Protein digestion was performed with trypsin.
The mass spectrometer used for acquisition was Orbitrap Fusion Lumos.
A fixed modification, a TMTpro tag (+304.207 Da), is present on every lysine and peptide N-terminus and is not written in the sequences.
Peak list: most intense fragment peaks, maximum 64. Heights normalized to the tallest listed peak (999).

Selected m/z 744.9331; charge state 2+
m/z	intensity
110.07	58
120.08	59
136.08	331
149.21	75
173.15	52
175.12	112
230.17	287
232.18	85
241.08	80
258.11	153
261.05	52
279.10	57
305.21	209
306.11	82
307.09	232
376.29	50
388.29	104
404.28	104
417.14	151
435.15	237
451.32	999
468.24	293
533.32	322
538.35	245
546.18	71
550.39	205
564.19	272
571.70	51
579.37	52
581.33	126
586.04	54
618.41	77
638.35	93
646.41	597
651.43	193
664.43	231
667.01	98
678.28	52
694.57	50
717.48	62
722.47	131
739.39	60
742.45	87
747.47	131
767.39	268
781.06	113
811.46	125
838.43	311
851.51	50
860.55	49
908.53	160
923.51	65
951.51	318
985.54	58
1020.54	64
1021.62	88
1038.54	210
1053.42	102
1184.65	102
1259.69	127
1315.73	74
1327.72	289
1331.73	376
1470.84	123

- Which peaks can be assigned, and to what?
  y1 (451.32), b6 (951.51), b5 (838.43), b1 (468.24), b4 (767.39), y2 (538.35), b7 (1038.54), intact tag (305.21), y3 (651.43), y6 (908.53), int GEA (258.11), y4 (722.47), b2 (581.33), b3 (638.35), y7 (1021.62), a6 (923.51), b7-H2O (1020.54), a4 (739.39), y5 (851.51)

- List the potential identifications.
  M[+31.9898]LGEALSK [90%]